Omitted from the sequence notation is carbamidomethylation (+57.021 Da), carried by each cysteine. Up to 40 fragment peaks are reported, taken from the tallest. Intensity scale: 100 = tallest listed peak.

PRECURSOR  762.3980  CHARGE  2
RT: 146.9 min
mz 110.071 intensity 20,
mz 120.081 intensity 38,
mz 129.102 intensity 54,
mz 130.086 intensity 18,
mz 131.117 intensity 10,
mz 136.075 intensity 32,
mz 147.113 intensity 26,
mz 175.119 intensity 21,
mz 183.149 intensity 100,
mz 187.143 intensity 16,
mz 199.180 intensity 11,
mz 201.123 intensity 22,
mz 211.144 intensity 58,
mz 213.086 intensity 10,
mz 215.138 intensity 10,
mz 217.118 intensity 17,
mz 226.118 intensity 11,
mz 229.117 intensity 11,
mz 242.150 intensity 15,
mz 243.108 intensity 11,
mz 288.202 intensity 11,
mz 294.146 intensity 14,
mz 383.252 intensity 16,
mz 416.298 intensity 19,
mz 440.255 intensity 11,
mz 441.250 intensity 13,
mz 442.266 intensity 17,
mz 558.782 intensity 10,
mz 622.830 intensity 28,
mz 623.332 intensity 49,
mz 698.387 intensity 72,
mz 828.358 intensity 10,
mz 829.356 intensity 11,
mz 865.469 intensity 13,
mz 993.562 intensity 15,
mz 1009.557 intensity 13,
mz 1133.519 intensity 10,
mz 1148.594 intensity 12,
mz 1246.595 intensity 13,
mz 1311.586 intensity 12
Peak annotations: 175.119 [y1 +R], 865.469 [y7], 136.075 [Y immonium]
Top hit: KCQEILSDVLYR
Probability correct: 0.60

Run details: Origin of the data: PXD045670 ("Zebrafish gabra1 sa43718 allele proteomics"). Sample from Danio rerio. Sample conditions: material: whole brain homogenate. Peptides were generated by digestion with trypsin. Acquisition was done on Q Exactive.